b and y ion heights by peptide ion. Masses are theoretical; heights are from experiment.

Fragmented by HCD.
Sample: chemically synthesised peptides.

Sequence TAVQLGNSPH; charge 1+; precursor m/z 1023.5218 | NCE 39
156.077 [999] <y1>
173.092 [474] <b2>
253.130 [937] <y2>
272.160 [279] <b3>
340.162 [112] <y3>
400.219 [103] <b4>
454.204 [55] <y4>
511.226 [126] <y5>
624.310 [69] <y6>

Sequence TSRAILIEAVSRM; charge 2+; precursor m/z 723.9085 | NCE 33
150.058 [598] <y1>
345.188 [453] <b3>
416.225 [263] <b4>
442.764 [215] <b8(2+)>
478.282 [207] <b9(2+)>
563.297 [803] <y5>
629.869 [247] <y11(2+)>
642.393 [309] <b6>
649.383 [999] <b12(2+)>
692.340 [541] <y6>
755.477 [267] <b7>
805.424 [598] <y7>
884.520 [806] <b8>
918.508 [949] <y8>
955.557 [608] <b9>
1031.592 [429] <y9>
1054.625 [450] <b10>
1102.629 [761] <y10>

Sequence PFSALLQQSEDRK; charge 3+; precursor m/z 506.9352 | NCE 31
147.113 [266] <y1>
152.111 [49] <y2(2+)>
209.624 [37] <y3(2+)>
245.128 [358] <b2>
303.214 [280] <y2>
317.661 [82] <y5(2+)>
332.160 [133] <b3>
381.691 [55] <y6(2+)>
403.198 [404] <b4>
418.241 [177] <y3>
445.720 [94] <y7(2+)>
502.262 [238] <y8(2+)>
516.282 [875] <b5>
547.283 [221] <y4>
558.804 [255] <y9(2+)>
594.323 [248] <y10(2+)>
629.366 [327] <b6>
634.315 [782] <y5>
637.839 [999] <y11(2+)>
711.373 [667] <y12(2+)>
757.424 [56] <b7>
762.374 [698] <y6>
890.433 [367] <y7>
1003.517 [154] <y8>

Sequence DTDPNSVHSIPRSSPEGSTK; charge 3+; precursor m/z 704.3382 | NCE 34
147.113 [272] <y1>
217.082 [437] <b2>
248.160 [221] <y2>
332.109 [103] <b3>
335.193 [70] <y3>
392.214 [248] <y4>
429.162 [24] <b4>
521.257 [13] <y5>
523.267 [175] <y10(2+)>
579.809 [80] <y11(2+)>
618.309 [132] <y6>
623.325 [352] <y12(2+)>
630.237 [24] <b6>
691.855 [999] <y13(2+)>
705.341 [18] <y7>
729.305 [20] <b7>
741.389 [246] <y14(2+)>
784.905 [464] <y15(2+)>
792.373 [43] <y8>
841.926 [430] <y16(2+)>
890.453 [843] <y17(2+)>
947.966 [91] <y18(2+)>
948.474 [79] <y9>
998.490 [35] <y19(2+)>
1045.527 [370] <y10>
1158.611 [75] <y11>
1245.643 [206] <y12>
1382.702 [104] <y13>

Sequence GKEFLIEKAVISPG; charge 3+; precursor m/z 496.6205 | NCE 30
173.092 [999] <y2>
186.124 [80] <b2>
260.124 [105] <y3>
315.166 [48] <b3>
462.235 [48] <b4>
508.792 [48] <b9(2+)>
543.314 [23] <y6>
558.327 [65] <b10(2+)>
575.319 [104] <b5>
614.869 [13] <b11(2+)>
658.385 [35] <b12(2+)>
671.409 [7] <y7>
688.403 [89] <b6>
800.451 [9] <y8>
817.445 [41] <b7>
945.540 [9] <b8>
1016.578 [22] <b9>
1115.646 [30] <b10>

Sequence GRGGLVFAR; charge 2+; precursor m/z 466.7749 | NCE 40
175.119 [999] <y1>
246.156 [55] <y2>
393.224 [110] <y3>
441.257 [126] <b5>
492.293 [118] <y4>
540.325 [263] <b6>
662.398 [67] <y6>
687.394 [123] <b7>
719.420 [324] <y7>

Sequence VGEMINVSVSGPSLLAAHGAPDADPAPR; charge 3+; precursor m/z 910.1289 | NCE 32
157.097 [50] <b2>
175.119 [14] <y1>
272.172 [26] <y2>
286.140 [194] <b3>
343.209 [3] <y3>
371.180 [3] <y7(2+)>
417.180 [117] <b4>
440.262 [999] <y4>
455.225 [7] <y9(2+)>
530.264 [33] <b5>
552.265 [15] <y11(2+)>
587.784 [6] <y12(2+)>
623.302 [14] <y13(2+)>
626.326 [79] <y6>
644.307 [37] <b6>
679.844 [10] <y14(2+)>
736.386 [6] <y15(2+)>
743.376 [38] <b7>
779.902 [2] <y16(2+)>
828.429 [38] <y17(2+)>
830.408 [8] <b8>
838.405 [81] <y8>
856.939 [55] <y18(2+)>
900.455 [107] <y19(2+)>
909.442 [25] <y9>
910.472 [35] <b19(2+)>
929.476 [4] <b9>
949.990 [35] <y20(2+)>
966.464 [103] <y10>
993.506 [162] <y21(2+)>
994.517 [71] <b21(2+)>
1043.040 [39] <y22(2+)>
1087.549 [3] <b23(2+)>
1100.061 [70] <y23(2+)>
1103.523 [80] <y11>
1145.063 [2] <b24(2+)>
1156.603 [18] <y24(2+)>
1174.560 [51] <y12>
1222.124 [2] <y25(2+)>
1245.597 [51] <y13>
1358.681 [28] <y14>
1471.765 [3] <y15>
1558.797 [3] <y16>
1655.850 [7] <y17>
1712.871 [7] <y18>
1799.903 [8] <y19>
1986.004 [2] <y21>

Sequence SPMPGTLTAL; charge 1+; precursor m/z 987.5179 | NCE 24
185.092 [6] <b2>
316.133 [5] <b3>
413.185 [12] <b4>
518.318 [4] <y5>
571.254 [87] <b6>
672.393 [999] <y7>
684.339 [251] <b7>
785.386 [185] <b8>
803.433 [179] <y8>
856.423 [324] <b9>
900.486 [15] <y9>

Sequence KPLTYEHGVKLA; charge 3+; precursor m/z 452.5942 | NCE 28
203.139 [121] <y2>
226.155 [40] <b2>
312.695 [142] <y6(2+)>
331.234 [89] <y3>
339.239 [15] <b3>
377.216 [12] <y7(2+)>
430.302 [20] <y4>
435.229 [99] <b7(2+)>
440.287 [20] <b4>
458.748 [21] <y8(2+)>
463.740 [59] <b8(2+)>
487.324 [152] <y5>
509.272 [124] <y9(2+)>
513.274 [219] <b9(2+)>
565.814 [173] <y10(2+)>
577.322 [130] <b10(2+)>
603.350 [33] <b5>
614.340 [999] <y11(2+)>
624.383 [90] <y6>
633.864 [69] <b11(2+)>
732.393 [82] <b6>
753.425 [22] <y7>
869.452 [17] <b7>
916.489 [32] <y8>
926.473 [6] <b8>
1017.536 [114] <y9>
1025.542 [58] <b9>
1130.620 [21] <y10>

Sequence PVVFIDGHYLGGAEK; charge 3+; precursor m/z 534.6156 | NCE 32
147.113 [316] <y1>
197.128 [999] <b2>
276.155 [118] <y2>
296.197 [249] <b3>
347.193 [31] <y3>
404.214 [62] <y4>
433.232 [185] <b8(2+)>
437.725 [135] <y8(2+)>
443.265 [58] <b4>
461.235 [321] <y5>
466.235 [213] <y9(2+)>
514.764 [50] <b9(2+)>
523.749 [249] <y10(2+)>
574.320 [358] <y6>
580.291 [418] <y11(2+)>
628.327 [39] <b12(2+)>
653.825 [781] <y12(2+)>
671.376 [46] <b6>
703.359 [727] <y13(2+)>
737.383 [439] <y7>
752.893 [175] <y14(2+)>
865.457 [65] <b8>
874.442 [103] <y8>
931.463 [240] <y9>
1046.490 [367] <y10>
1159.574 [185] <y11>
1306.643 [62] <y12>

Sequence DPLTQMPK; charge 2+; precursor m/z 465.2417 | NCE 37
147.113 [185] <y1>
213.087 [256] <b2>
244.166 [999] <y2>
326.171 [64] <b3>
375.206 [251] <y3>
407.728 [50] <y7(2+)>
427.219 [9] <b4>
503.265 [70] <y4>
555.277 [10] <b5>
604.312 [422] <y5>
717.396 [250] <y6>
814.449 [7] <y7>

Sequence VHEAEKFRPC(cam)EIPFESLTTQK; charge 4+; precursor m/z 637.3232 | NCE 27
147.113 [56] <y1>
237.135 [138] <b2>
239.137 [14] <y4(2+)>
275.171 [30] <y2>
295.679 [18] <y5(2+)>
339.195 [40] <y6(2+)>
366.177 [54] <b3>
376.219 [93] <y3>
437.214 [28] <b4>
461.887 [136] <b11(3+)>
477.267 [346] <y4>
499.264 [19] <b8(2+)>
499.582 [185] <b12(3+)>
525.777 [425] <y9(2+)>
531.933 [160] <b13(3+)>
566.257 [40] <b5>
580.956 [33] <b14(3+)>
582.319 [22] <y10(2+)>
590.351 [123] <y5>
618.314 [45] <y15(3+)>
623.970 [61] <b15(3+)>
652.981 [43] <b16(3+)>
677.383 [472] <y6>
692.327 [537] <b11(2+)>
724.358 [24] <b18(3+)>
748.869 [999] <b12(2+)>
797.396 [40] <b13(2+)>
806.425 [367] <y7>
870.930 [312] <b14(2+)>
935.451 [129] <b15(2+)>
953.494 [132] <y8>
978.967 [65] <b16(2+)>
1050.547 [192] <y9>